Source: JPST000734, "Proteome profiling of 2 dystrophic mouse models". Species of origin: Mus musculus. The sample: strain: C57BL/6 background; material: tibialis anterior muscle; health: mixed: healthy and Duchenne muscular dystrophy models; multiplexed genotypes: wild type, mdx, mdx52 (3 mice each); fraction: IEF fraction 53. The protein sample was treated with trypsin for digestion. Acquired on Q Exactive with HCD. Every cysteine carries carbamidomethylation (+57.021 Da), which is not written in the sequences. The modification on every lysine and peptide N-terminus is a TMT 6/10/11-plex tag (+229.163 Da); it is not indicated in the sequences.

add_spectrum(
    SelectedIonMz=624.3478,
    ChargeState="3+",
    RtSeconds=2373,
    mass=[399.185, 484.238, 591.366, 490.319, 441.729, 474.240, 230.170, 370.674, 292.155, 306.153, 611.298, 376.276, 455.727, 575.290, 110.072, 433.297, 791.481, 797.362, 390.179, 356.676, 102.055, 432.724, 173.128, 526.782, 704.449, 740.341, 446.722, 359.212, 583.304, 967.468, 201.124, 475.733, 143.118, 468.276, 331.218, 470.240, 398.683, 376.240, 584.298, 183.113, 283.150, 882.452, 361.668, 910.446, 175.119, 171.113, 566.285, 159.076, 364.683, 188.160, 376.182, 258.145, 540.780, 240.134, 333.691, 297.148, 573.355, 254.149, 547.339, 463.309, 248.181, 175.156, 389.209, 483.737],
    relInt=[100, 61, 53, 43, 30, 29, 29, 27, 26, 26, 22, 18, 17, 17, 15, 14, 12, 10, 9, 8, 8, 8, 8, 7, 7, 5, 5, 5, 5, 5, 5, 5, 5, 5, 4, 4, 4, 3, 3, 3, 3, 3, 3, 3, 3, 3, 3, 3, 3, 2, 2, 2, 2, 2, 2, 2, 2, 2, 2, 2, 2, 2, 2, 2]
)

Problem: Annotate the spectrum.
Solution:
- y1 +K, 376.276
- y2 +G, 433.297
- y3 +G, 490.319
- y4 +T, 591.366
- y5 +I, 704.449
- y6 +S, 791.481
- b1 +E, 359.212
- b2 +D, 474.240
- b3 +H, 611.298
- b3 2+, 306.153
- b4 +E, 740.341
- b4 2+, 370.674
- b5 +G, 797.362
- b5 2+, 399.185
- b6 +L, 910.446
- b6 2+, 455.727
- b7 +G, 967.468
- b7 2+, 484.238
- b8 2+ +I, 540.780
- b9 2+ +S, 584.298
- y4-H2O, 573.355
- b3-H2O 2+, 297.148
- b4-H2O 2+, 361.668
- b5-H2O 2+, 390.179
- b6-H2O 2+, 446.722
- b9-H2O 2+, 575.290
- a1, 331.218
- a3, 583.304
- a6, 882.452
- internal-GL-CO, 143.118
- internal-TG, 159.076
- internal-GL, 171.113
- internal-IS-CO, 173.128
- internal-IS-H2O, 183.113
- internal-IS, 201.124
- internal-GIS-H2O, 240.134
- internal-GIS, 258.145
- immonium E, 102.055
- immonium H, 110.072
- intact tag, 230.170

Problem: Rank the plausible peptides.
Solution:
#1 EDHEGLGISITGGK	high

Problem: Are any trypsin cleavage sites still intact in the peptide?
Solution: Zero missed sites.

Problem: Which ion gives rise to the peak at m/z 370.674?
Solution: The peak at m/z 370.674 is assigned to b4 2+, which represents the first 4 residues (EDHE), charge 2+.